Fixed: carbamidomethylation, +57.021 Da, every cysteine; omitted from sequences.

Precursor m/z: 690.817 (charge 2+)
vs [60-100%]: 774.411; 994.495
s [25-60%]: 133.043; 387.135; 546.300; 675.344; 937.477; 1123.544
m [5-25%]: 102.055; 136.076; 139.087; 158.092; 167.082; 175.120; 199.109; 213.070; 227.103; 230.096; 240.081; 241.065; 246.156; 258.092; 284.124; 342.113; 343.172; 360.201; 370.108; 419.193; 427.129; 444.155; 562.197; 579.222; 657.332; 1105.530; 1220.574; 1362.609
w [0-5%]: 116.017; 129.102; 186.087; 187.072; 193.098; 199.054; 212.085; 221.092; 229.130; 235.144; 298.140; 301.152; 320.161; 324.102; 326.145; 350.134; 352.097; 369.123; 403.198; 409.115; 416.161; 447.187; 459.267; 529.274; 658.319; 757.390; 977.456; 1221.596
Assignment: CPEGYVESVNAR
Match confidence: 99%
Other contenders: none close
Modified residues: only the fixed ones; Matched intensity: 78%; Cleavages seen: 10 of 11; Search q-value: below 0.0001; Protein match: TDP-N-acetylfucosamine:lipid II N-acetylfucosaminyltransferase (TPHV1_10082, A0A0B7GPC7); Location: 216-227; Order not fixed by the main ion series: C1-P2
Annotation: 102.055 imm E | 133.043 a1 | 136.076 imm Y | 158.092 y1-NH3 | 175.120 y1 | 186.087 internal-NA | 187.072 internal-EG | 193.098 internal-GY-CO | 199.109 internal-PE-CO | 221.092 internal-GY | 227.103 internal-PE | 229.130 y2-NH3 | 230.096 a2 | 240.081 b2-H2O | 246.156 y2 | 258.092 b2 | 284.124 internal-PEG | 301.152 internal-SVN | 320.161 internal-GYV | 343.172 y3-NH3 | 350.134 internal-EGY | 360.201 y3 | 369.123 b3-H2O | 387.135 b3 | 416.161 a4 | 444.155 b4 | 447.187 internal-PEGY | 459.267 y4 | 529.274 y5-NH3 | 546.300 y5 | 657.332 y6-H2O | 658.319 y6-NH3 | 675.344 y6 | 757.390 y7-NH3 | 774.411 y7 | 937.477 y8 | 994.495 y9 | 1105.530 y10-H2O | 1123.544 y10

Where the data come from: Conditions of this sample: material: cell pellet. The protease here was trypsin. Source instrument: Q Exactive.